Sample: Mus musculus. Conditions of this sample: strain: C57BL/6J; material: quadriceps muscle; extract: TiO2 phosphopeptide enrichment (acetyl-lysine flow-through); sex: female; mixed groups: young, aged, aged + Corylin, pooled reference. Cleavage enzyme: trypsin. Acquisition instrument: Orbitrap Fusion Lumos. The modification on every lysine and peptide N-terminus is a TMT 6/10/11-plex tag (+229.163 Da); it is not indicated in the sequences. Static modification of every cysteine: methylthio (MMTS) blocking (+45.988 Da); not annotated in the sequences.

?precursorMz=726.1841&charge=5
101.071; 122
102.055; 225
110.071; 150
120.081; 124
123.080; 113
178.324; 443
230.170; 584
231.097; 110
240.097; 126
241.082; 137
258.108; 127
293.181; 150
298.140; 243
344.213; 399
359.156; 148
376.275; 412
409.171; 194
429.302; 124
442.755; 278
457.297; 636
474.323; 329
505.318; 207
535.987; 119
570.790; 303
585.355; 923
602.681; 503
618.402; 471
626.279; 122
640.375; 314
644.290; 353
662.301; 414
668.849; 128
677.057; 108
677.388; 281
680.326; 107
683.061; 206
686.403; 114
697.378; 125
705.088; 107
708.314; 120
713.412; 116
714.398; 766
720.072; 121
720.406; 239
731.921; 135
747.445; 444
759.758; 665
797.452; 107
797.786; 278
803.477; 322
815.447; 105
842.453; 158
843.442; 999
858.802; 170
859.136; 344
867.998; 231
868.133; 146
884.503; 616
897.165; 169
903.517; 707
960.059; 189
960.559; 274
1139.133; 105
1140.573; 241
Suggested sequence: NLQQEIS[Phospho]DLTEQIAEGGKHIHELEK
Chance of being right: 80%
Close rivals: NLQQEISDLT[Phospho]EQIAEGGKHIHELEK (15%)
Explained peaks under the best match: 101.071 is imm(Q), 102.055 is imm(E), 110.071 is imm(H), 230.170 is intact tag, 231.097 is int. TE, 240.097 is int. QE-H2O, 258.108 is int. QE, 344.213 is b1+, 359.156 is int. TEQ, 376.275 is y1+, 429.302 is a2+, 442.755 is y5++, 457.297 is b2+, 505.318 is y2+, 535.987 is y10+++, 585.355 is b3+, 602.681 is y12+++, 618.402 is y3+, 640.375 is y13+++, 683.061 is y14+++, 713.412 is b4+, 747.445 is y4+, 759.758 is y16+++, 797.452 is y17+++, 797.786 is y17+++ isotope, 803.477 is y10++, 842.453 is b5+, 867.998 is y11++, 884.503 is y5+, 903.517 is y12++, 960.059 is y13++, 960.559 is y13++ isotope, 1139.133 is y16++